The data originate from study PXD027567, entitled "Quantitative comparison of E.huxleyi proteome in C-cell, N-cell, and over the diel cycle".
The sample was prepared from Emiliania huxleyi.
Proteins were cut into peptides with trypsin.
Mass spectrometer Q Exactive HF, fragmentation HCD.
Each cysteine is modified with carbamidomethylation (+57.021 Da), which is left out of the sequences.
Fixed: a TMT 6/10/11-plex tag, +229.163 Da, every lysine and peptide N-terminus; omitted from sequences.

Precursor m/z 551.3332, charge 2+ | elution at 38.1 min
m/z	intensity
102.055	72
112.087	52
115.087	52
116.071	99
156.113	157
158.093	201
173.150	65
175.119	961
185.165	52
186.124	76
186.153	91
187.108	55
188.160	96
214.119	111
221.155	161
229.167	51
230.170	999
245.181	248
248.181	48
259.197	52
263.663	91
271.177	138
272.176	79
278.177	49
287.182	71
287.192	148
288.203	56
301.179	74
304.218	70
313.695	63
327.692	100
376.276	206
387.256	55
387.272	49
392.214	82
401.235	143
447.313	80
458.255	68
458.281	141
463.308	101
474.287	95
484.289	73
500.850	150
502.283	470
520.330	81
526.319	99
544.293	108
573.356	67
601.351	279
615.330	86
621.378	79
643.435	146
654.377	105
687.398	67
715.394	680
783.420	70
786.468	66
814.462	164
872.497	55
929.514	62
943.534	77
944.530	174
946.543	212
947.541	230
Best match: GNTVNVIR
How sure: confident, 99%
Also possible: nothing close
Calculated mass: 1100.6505 Da
Precursor error: +1.2 ppm
Matched intensity: 51%
Backbone bonds with an ion: 7 of 7
Measured neutral mass: 1100.652 Da
Stretches of unproven order: none
Labelled peaks: 112.087 immonium R-NH3 | 158.093 y1-NH3 | 175.119 y1 | 230.170 intact tag | 259.197 a1 | 271.177 y2-NH3 | 287.192 b1 | 288.203 y2 | 387.272 y3 | 401.235 b2 | 474.287 a3 | 484.289 y4-NH3 | 502.283 b3 | 573.356 a4 | 601.351 b4 | 687.398 a5 | 715.394 b5 | 786.468 a6 | 814.462 b6